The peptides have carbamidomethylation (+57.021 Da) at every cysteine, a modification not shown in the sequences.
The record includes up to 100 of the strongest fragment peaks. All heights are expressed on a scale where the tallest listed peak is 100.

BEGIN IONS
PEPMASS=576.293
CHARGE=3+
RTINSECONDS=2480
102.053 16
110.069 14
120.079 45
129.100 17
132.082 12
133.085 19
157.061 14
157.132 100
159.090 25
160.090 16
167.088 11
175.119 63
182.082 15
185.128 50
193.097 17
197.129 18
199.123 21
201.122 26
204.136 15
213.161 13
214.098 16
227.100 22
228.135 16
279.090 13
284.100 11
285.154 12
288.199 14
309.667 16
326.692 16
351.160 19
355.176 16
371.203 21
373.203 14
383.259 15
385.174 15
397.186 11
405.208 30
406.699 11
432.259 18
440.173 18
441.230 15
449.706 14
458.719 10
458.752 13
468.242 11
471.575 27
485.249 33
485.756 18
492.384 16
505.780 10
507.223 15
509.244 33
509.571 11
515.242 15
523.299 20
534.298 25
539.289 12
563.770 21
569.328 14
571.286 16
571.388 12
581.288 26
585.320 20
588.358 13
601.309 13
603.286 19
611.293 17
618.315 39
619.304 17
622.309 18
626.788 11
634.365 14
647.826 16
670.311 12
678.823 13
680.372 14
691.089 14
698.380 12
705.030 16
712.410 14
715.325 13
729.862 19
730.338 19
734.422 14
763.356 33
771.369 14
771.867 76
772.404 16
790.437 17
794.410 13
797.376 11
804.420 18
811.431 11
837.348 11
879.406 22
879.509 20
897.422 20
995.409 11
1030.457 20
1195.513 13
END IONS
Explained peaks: no ion series assigned
Suggested sequence: unknown
Neutral mass: 1725.857 Da

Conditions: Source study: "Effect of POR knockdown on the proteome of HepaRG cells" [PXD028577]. The sample was taken from Homo sapiens. Enzyme: trypsin. The mass spectrometer was 6550 iFunnel Q-TOF LC/MS.